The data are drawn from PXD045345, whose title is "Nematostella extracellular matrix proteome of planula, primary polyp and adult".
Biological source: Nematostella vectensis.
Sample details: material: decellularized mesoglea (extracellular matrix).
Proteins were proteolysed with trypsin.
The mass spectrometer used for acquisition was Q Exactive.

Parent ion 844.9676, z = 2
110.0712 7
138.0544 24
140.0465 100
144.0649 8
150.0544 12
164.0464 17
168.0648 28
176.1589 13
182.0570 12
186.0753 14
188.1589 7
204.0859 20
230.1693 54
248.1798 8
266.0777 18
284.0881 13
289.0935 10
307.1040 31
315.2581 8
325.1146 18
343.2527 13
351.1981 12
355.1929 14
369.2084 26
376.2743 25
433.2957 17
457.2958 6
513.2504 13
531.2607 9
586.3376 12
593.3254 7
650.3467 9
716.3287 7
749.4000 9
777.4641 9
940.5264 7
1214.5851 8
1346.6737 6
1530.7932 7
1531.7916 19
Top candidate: (tmt)-LNEYYSSGAVK(tmt)
Est. probability: 99%
Mass error: +1.2 ppm
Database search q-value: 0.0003
Protein: Tudor domain-containing protein (NEMVEDRAFT_v1g245679, A7SJJ0)
Species: Nematostella vectensis
Ion assignments: 230.17 cleaved tag | 315.26 a1 | 343.25 b1 | 376.27 y1 | 457.30 b2 | 586.34 b3 | 749.40 b4 | 777.46 y6 | 940.53 y7 | 1214.59 b9 | 1346.67 y10